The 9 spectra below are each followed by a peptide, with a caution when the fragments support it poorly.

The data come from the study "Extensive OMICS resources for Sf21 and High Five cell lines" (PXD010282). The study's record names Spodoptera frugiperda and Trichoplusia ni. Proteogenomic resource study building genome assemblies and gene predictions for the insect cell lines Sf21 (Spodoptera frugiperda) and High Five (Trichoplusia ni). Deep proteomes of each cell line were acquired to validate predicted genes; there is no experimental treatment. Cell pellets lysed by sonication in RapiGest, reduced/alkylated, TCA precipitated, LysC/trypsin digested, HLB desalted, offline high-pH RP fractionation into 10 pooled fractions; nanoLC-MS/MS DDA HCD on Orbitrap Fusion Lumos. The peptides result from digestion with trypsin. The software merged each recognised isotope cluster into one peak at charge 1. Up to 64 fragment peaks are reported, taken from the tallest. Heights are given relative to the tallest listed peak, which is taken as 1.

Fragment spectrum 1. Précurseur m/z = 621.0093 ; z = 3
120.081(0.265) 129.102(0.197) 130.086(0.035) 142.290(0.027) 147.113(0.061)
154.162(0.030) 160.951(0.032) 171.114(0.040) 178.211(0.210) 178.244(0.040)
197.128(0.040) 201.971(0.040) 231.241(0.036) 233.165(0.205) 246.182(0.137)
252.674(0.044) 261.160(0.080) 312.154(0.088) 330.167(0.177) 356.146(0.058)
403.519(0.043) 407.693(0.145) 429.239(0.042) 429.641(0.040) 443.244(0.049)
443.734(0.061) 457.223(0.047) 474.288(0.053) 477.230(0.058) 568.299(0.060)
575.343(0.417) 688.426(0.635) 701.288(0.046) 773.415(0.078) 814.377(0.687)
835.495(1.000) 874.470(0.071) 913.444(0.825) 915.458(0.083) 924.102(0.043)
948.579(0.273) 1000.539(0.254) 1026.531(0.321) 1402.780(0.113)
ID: IGC[Carbamidomethyl]KPEEVLFLTDIVK
How sure: confident
Modifications: carbamidomethylation on C3; Molecular formula: C85H141N19O25S; Error: -0.3 ppm; Matched intensity: 82%; Source protein: Claspin-like (LOC113498472, A0A7E5W171); Observed mass: 1860.006 Da
Ion assignments:
* 835.495 = y7+
* 913.444 = b8+
* 814.377 = b7+
* 688.426 = y6+
* 575.343 = y5+
* 1026.531 = b9+
* 948.579 = y8+
* 120.081 = immonium F
* 233.165 = internal LF-CO
* 129.102 = y1-H2O+
* 330.167 = internal LTD
* 407.693 = b7++
* 246.182 = y2+
* 1402.780 = y12+
* 312.154 = internal LTD-H2O
* 261.160 = internal LF
* 874.470 = y15++
* 147.113 = y1+
* 568.299 = internal PEEVL
* 356.146 = internal PEE
* 474.288 = y4+
* 457.223 = b8++
* 171.114 = b2+
* 130.086 = y1-NH3+

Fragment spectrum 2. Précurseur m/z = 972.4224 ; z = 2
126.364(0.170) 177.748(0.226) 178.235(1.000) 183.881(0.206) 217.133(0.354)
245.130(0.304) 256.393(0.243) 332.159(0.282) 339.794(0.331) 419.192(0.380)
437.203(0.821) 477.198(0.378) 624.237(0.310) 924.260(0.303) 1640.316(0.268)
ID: TM[Oxidation]DLM[Oxidation]PSTPNSNVSPFSS
How sure: possible
Observed mass: 1942.830 Da
Ion assignments:
* 437.203 = y4+
* 419.192 = y4-H2O+
* 477.198 = b4+
* 624.237 = b5+
* 332.159 = internal SPF

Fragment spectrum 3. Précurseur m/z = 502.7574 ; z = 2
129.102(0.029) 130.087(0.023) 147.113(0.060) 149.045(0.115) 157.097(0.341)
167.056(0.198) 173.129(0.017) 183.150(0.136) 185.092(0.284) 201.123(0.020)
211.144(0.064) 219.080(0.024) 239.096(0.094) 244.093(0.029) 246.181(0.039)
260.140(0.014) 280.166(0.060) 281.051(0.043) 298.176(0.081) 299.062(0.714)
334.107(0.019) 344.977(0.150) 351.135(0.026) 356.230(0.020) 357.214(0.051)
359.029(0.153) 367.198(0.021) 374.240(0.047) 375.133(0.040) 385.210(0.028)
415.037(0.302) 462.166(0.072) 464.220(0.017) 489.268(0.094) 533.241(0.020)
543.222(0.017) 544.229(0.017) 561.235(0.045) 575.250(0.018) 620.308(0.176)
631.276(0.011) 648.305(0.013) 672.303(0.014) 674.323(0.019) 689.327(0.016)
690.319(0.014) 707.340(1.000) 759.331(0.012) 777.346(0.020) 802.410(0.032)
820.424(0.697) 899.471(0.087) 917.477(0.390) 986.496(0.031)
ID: SPLSMDQVK
How sure: confident
Modifications: none; Molecular formula: C42H73N11O15S; Error: -0.6 ppm; Matched intensity: 67%; Observed mass: 1003.500 Da
Ion assignments:
* 707.340 = y6+
* 820.424 = y7+
* 917.477 = y8+
* 157.097 = a2+
* 185.092 = b2+
* 620.308 = y5+
* 183.150 = internal PL-CO
* 489.268 = y4+
* 899.471 = y8-H2O+
* 298.176 = b3+
* 462.166 = internal SMDQ
* 211.144 = internal PL
* 147.113 = y1+
* 280.166 = b3-H2O+
* 357.214 = y3-NH3+
* 374.240 = y3+
* 375.133 = internal MDQ
* 246.181 = y2+
* 802.410 = y7-H2O+
* 244.093 = internal DQ
* 129.102 = y1-H2O+
* 385.210 = b4+
* 219.080 = internal SM
* 130.087 = y1-NH3+
* 367.198 = b4-H2O+
* 201.123 = internal LS
* 356.230 = y3-H2O+
* 334.107 = internal SMD
* 173.129 = internal LS-CO
* 689.327 = y6-H2O+
* 672.303 = internal PLSMDQ
* 690.319 = y6-NH3+
* 759.331 = b7+
* 631.276 = b6+

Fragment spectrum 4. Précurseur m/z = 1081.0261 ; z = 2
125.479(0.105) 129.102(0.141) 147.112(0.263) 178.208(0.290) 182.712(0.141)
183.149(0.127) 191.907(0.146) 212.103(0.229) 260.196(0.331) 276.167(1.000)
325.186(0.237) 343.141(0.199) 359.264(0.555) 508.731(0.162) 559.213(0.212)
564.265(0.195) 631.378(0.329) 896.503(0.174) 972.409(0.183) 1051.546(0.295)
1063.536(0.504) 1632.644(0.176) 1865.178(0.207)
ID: LPNMTDQGDSQSNSDVIVIK
How sure: probable
Modifications: none; Molecular formula: C89H149N25O35S; Error: +0.4 ppm; Matched intensity: 36%; Source protein: Uncharacterized protein LOC113492339 isoform X1 (LOC113492339, A0A7E5VBF2); Observed mass: 2160.038 Da
Ion assignments:
* 359.264 = y3+
* 260.196 = y2+
* 147.112 = y1+
* 325.186 = b3+
* 559.213 = internal PNMTD
* 343.141 = internal PNM
* 972.409 = b9+
* 129.102 = y1-H2O+
* 183.149 = a2+

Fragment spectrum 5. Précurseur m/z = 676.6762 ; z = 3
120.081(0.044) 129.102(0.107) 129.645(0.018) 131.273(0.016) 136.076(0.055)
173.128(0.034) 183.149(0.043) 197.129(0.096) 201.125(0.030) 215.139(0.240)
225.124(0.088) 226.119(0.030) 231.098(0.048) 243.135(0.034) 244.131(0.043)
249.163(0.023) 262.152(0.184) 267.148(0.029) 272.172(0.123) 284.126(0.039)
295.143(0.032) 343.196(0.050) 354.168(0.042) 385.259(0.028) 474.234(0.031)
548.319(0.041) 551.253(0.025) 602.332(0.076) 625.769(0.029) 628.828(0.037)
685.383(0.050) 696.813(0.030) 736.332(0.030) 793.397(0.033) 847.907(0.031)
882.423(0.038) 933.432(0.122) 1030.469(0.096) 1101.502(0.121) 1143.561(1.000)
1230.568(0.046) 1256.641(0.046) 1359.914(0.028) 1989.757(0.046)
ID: ELEATEVLPISEDKPDSR
How sure: probable
Modifications: none; Molecular formula: C86H142N22O34; Error: +0.4 ppm; Matched intensity: 61%; Observed mass: 2027.007 Da
Ion assignments:
* 1143.561 = y10+
* 215.139 = a2+
* 262.152 = y2+
* 933.432 = y8+
* 225.124 = b2-H2O+
* 602.332 = y5+
* 231.098 = internal TE
* 1256.641 = y11+
* 244.131 = internal DK
* 354.168 = b3-H2O+
* 628.828 = y11++
* 243.135 = b2+
* 173.128 = internal IS-CO
* 793.397 = y14++
* 474.234 = y4+
* 201.125 = internal IS

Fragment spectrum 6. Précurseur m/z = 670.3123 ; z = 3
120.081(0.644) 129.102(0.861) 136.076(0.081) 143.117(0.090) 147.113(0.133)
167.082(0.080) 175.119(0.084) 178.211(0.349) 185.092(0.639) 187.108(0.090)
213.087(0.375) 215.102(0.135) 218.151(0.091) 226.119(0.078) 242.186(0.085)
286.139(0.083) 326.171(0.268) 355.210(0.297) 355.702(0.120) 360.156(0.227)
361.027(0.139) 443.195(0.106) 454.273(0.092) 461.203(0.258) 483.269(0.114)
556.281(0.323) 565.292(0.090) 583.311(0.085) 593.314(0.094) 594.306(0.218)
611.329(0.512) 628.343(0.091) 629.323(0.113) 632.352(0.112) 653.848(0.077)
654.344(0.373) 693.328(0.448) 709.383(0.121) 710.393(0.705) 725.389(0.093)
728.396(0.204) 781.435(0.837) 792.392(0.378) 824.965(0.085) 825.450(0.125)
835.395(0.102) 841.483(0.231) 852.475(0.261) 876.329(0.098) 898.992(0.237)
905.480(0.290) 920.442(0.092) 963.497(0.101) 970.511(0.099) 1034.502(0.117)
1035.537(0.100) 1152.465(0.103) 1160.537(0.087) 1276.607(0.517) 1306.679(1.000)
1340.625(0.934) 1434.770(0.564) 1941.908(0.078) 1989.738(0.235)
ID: VDAADQEM[Oxidation]VELVEM[Oxidation]EIR
How sure: probable
Modifications: oxidation on M8 and oxidation on M14; Molecular formula: C82H137N21O33S2; Error: +1.1 ppm; Matched intensity: 13%; Source protein: Elongation factor Tu (LOC113491704, A0A7E5V8K9); Observed mass: 2007.915 Da
Ion assignments:
* 693.328 = y5+
* 792.392 = y6+
* 905.480 = y7+
* 728.396 = y6-CH4SO+
* 215.102 = b2+
* 1034.502 = y8+
* 629.323 = y5-CH4SO+
* 876.329 = b8+
* 187.108 = a2+
* 175.119 = y1+
* 286.139 = b3+

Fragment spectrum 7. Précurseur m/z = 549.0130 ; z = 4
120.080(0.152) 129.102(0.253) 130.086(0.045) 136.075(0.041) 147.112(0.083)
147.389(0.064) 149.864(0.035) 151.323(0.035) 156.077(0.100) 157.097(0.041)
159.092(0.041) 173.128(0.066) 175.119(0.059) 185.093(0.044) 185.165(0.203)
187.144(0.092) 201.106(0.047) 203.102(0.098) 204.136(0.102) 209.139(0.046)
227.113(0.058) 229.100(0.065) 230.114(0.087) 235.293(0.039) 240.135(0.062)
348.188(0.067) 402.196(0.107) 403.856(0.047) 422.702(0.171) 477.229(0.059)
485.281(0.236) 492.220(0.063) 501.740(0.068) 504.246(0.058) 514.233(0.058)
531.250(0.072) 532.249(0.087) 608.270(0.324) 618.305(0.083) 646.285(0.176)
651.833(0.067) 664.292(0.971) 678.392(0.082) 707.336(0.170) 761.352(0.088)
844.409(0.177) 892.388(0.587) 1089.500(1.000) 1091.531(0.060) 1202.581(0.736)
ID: KGESFDPMVLSGTHVMEGSGK
How sure: confident
Modifications: none; Molecular formula: C93H149N25O32S2; Error: -0.6 ppm; Matched intensity: 75%; Observed mass: 2192.023 Da
Ion assignments:
* 1089.500 = y11+
* 664.292 = b6+
* 1202.581 = y12+
* 892.388 = b8+
* 608.270 = y6+
* 129.102 = y1-H2O+
* 844.409 = y8+
* 646.285 = b6-H2O+
* 422.702 = y8++
* 707.336 = y7+
* 120.080 = immonium F
* 402.196 = b4+
* 204.136 = y2+
* 761.352 = b7+
* 230.114 = y5-H2O++
* 532.249 = b5-NH3+
* 147.112 = y1+
* 531.250 = b5-H2O+
* 501.740 = y10++
* 348.188 = y4+
* 229.100 = internal PM
* 477.229 = y5+
* 201.106 = internal PM-CO
* 130.086 = y1-NH3+

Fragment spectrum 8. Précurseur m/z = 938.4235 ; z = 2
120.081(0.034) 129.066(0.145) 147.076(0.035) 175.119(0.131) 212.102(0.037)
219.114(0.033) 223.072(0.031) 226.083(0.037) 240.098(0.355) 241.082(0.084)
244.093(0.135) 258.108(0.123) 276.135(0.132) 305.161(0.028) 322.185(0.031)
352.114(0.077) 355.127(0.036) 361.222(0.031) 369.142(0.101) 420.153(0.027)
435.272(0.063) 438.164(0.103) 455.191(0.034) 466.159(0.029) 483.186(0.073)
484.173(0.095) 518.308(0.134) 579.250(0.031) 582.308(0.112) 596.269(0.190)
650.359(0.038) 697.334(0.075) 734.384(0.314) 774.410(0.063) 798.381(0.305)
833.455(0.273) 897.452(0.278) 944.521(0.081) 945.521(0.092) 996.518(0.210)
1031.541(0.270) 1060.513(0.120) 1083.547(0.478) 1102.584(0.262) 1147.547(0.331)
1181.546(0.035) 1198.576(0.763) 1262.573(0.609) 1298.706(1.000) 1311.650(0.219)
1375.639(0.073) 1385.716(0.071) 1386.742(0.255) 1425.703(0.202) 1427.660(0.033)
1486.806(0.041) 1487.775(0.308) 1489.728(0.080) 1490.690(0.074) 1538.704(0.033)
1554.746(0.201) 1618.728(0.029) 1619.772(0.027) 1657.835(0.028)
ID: EQENLDSYVTDM[Oxidation]LFR
How sure: confident
Modifications: oxidation on M12; Molecular formula: C80H122N20O30S; Error: -1.7 ppm; Matched intensity: 61%; Observed mass: 1874.832 Da
Ion assignments:
* 1198.576 = y10-CH4SO+
* 1262.573 = y10+
* 1083.547 = y9-CH4SO+
* 240.098 = b2-H2O+
* 1147.547 = y9+
* 734.384 = y6-CH4SO+
* 798.381 = y6+
* 897.452 = y7+
* 833.455 = y7-CH4SO+
* 1311.650 = y11-CH4SO+
* 996.518 = y8-CH4SO+
* 1425.703 = y12-CH4SO+
* 1554.746 = y13-CH4SO+
* 596.269 = b5-H2O+
* 518.308 = y4-CH4SO+
* 175.119 = y1+
* 258.108 = b2+
* 1060.513 = y8+
* 582.308 = y4+
* 369.142 = b3-H2O+
* 484.173 = b4-NH3+
* 241.082 = b2-NH3+
* 697.334 = y5+
* 483.186 = b4-H2O+
* 435.272 = y3+
* 120.081 = immonium F
* 322.185 = y2+
* 1618.728 = y13+
* 305.161 = y2-NH3+

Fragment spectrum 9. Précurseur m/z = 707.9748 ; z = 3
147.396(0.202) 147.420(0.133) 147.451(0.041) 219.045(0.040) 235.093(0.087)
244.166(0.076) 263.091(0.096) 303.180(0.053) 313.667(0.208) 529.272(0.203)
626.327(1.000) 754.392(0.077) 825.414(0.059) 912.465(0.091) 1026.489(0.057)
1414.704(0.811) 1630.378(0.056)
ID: MMAAM[Oxidation]SNNQTNSAQPPEQR
How sure: likely
Other candidates: M[Oxidation]MAAMSNNQTNSAQPPEQR (unlikely); MM[Oxidation]AAMSNNQTNSAQPPEQR (unlikely)
Source protein: Ubiquilin-4 (LOC113503585, A0A7E5WL69); Observed mass: 2120.903 Da
Ion assignments for the leading candidate:
* 626.327 = y5+
* 313.667 = y5++
* 529.272 = y4+
* 263.091 = b2+
* 912.465 = y8+
* 235.093 = a2+
* 754.392 = y6+
* 825.414 = y7+
* 1026.489 = y9+
* 303.180 = y2+